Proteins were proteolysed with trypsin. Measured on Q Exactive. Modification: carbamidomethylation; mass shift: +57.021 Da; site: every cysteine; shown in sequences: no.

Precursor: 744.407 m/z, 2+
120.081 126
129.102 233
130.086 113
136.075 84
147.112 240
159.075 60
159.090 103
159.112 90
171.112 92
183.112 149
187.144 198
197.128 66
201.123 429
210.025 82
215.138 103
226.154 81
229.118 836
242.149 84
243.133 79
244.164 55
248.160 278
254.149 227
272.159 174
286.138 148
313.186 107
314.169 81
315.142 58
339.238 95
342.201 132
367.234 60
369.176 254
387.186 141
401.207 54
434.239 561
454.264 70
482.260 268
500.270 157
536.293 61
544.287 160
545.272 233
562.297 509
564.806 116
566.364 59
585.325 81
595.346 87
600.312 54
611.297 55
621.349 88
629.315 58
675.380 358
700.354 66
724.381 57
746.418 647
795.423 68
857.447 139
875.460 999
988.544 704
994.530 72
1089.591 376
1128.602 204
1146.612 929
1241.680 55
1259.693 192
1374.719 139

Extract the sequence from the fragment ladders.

Neutral precursor mass: 1486.799 Da, from m/z 744.407 at charge 2+.

y series read C-terminus first; origin at water plus a proton (19.018):
y1 147.112: +128.094 = K
y2 248.160: +101.048 = T
y3 434.239: +186.079 = W
y4 562.297: +128.058 = Q
y5 675.380: +113.083 = L/I
y6 746.418: +71.038 = A
y7 875.460: +129.042 = E
y8 988.544: +113.084 = L/I
y9 1089.591: +101.047 = T
y10 1146.612: +57.021 = G
y11 1259.693: +113.081 = L/I
y12 1374.719: +115.026 = D
Step from the last y ion to MH+: 113.09 = L/I

Stepping through the b ions from the N-terminus, beginning from a proton (1.007):
b2 229.118: +228.111 = maybe D + L/I, or E + V, or M + P; order not shown
b3 342.201: +113.083 = L/I
b5 500.270: +158.069 = maybe A + S, or G + T; order not shown

Sequence matched: LDLGTLEAIQWTK (theoretical mass 1486.803 Da). Caveat: nothing in these steps tells L from I.

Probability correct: 0.99
Peak identities: y1-H2O at 129.102, y1-NH3 at 130.086, y1 at 147.112, internal GT at 159.075, imm(W) at 159.090, internal LG at 171.112, internal TL-CO at 187.144, internal TL-H2O at 197.128, a2 at 201.123, internal TL at 215.138, b2 at 229.118, internal IQ at 242.149, internal LE at 243.133, y2 at 248.160, internal LGT-H2O at 254.149, internal LGT at 272.159, internal DLG at 286.138, internal AIQ at 313.186, internal LEA at 314.169, internal QW at 315.142, b3 at 342.201, internal DLGT at 387.186, y3 at 434.239, b5-H2O at 482.260, b5 at 500.270, y9-H2O^2 at 536.293, y4-H2O at 544.287, y4-NH3 at 545.272, y4 at 562.297, y10-H2O^2 at 564.806, b6-H2O at 595.346, y11-H2O^2 at 621.349, y5 at 675.380, b7-H2O at 724.381, y6 at 746.418, b8-H2O at 795.423, y7-H2O at 857.447, y7 at 875.460, y8 at 988.544, y9 at 1089.591, y10-H2O at 1128.602, y10 at 1146.612, y11-H2O at 1241.680, y11 at 1259.693, y12 at 1374.719